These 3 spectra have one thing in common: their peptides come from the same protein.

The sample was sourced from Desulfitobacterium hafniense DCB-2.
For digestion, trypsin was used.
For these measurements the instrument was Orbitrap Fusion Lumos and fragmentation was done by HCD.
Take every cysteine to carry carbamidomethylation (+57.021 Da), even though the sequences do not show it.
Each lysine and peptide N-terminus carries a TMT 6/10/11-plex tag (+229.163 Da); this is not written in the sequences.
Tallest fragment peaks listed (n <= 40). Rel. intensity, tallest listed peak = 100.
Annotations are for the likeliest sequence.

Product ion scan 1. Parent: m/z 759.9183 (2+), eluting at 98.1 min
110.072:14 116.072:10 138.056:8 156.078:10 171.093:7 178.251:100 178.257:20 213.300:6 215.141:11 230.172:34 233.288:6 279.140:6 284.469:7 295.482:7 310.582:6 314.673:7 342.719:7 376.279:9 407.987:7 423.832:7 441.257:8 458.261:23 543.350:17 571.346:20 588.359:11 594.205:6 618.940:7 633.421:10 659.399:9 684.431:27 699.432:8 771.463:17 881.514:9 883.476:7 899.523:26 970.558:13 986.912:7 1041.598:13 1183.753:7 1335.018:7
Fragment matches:
mz,ion
215.141,y2-CH4SO
230.172,intact tag
279.140,y2
458.261,b2
543.350,a3
571.346,b3
684.431,b4
771.463,b5
881.514,b6-H2O
899.523,b6
970.558,b7
1041.598,b8
Best candidate: NNILSQAAQAM[+15.9949]L
Est. probability: 99%

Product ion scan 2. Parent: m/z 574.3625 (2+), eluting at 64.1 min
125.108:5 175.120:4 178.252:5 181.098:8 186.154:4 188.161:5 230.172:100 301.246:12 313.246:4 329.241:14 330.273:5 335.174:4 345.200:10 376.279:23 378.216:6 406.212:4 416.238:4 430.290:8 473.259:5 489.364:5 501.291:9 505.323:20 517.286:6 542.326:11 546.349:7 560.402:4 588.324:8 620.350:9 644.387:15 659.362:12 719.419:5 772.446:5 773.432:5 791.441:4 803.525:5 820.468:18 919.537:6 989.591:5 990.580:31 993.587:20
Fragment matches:
mz,ion
230.172,intact tag
345.200,b1
376.279,y1
416.238,b2
489.364,y2
517.286,b3
560.402,y3
588.324,b4
659.362,b5
772.446,b6
803.525,y6
Best candidate: N[+0.9840]ATAAIK
Est. probability: 99%

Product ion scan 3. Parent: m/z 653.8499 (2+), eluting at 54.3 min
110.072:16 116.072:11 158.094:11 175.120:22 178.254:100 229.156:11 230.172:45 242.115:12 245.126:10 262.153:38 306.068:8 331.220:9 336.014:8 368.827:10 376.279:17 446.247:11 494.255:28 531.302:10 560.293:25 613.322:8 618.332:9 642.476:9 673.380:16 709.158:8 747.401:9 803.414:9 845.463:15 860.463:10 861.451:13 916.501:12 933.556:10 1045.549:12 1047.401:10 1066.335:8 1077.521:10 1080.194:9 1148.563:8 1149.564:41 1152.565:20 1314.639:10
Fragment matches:
mz,ion
158.094,y1-NH3
175.120,y1
230.172,intact tag
245.126,y2-NH3
262.153,y2
446.247,b2
560.293,b3
673.380,b4
747.401,y7
845.463,b6
861.451,y8
916.501,b7
1045.549,b8
Best candidate: SENLTAAESR
Est. probability: 99%

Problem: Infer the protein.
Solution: Flagellin (Dhaf_4189, B8FTV4).

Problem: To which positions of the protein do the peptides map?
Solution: NATAAIK (294-300), SENLTAAESR (334-343), NNILSQAAQAML (359-370).

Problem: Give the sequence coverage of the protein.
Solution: Coverage 8% (29/385 residues).